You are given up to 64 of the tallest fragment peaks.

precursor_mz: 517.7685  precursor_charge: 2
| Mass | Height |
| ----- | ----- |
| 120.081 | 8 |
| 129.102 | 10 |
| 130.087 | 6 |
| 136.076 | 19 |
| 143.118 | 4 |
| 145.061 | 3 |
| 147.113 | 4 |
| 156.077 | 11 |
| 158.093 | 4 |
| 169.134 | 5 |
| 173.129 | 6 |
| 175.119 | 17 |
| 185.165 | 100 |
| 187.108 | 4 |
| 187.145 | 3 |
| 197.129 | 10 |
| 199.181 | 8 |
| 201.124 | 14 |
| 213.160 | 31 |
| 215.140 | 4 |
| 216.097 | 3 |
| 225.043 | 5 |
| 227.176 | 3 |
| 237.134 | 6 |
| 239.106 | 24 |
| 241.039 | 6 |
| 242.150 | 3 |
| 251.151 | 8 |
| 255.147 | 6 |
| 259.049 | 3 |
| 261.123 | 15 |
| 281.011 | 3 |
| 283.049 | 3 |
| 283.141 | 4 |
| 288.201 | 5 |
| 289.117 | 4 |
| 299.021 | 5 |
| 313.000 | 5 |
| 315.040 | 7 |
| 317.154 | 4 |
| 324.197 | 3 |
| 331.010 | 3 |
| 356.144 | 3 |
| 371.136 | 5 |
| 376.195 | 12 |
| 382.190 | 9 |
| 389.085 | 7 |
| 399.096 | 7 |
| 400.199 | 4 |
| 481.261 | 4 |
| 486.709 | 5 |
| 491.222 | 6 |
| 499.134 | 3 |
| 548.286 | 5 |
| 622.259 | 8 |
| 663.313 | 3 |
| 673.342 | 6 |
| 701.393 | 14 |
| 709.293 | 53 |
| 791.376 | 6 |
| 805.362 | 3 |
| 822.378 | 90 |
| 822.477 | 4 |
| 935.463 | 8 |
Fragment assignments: 158.093 y1-NH3, 173.129 internal LS-CO, 175.119 y1, 185.165 a2, 199.181 internal IL-CO, 201.124 internal LS, 213.160 b2, 227.176 internal IL, 376.195 y3, 491.222 y4, 622.259 y5, 709.293 y6, 822.378 y7, 935.463 y8
Possible peptides:
- VILSMDNSR	99%
PTMs: none
Formula: C42H75N13O15S
Mass error: -0.2 ppm
Matched intensity: 54%
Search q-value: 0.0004
From protein: Keratin, type II cytoskeletal 2 epidermal (KRT2, P35908)
Precursor neutral mass: 1033.522 Da
Peptide ends: one end was not made by the enzyme
Stretches of unproven order: N7-S8

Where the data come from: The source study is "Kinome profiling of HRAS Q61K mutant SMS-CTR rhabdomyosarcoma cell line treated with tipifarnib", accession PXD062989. The sample was sourced from Homo sapiens. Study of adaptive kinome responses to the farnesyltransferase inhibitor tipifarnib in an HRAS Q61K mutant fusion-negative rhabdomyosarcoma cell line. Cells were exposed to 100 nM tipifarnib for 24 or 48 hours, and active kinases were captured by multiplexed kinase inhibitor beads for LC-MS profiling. Conditions of this sample: strain: SMS-CTR; material: rhabdomyosarcoma cell line; genotype: HRAS Q61K mutant; extract: multiplexed kinase inhibitor bead enrichment. Cleaved with trypsin. Precursors were fragmented using HCD; instrument: Q Exactive HF.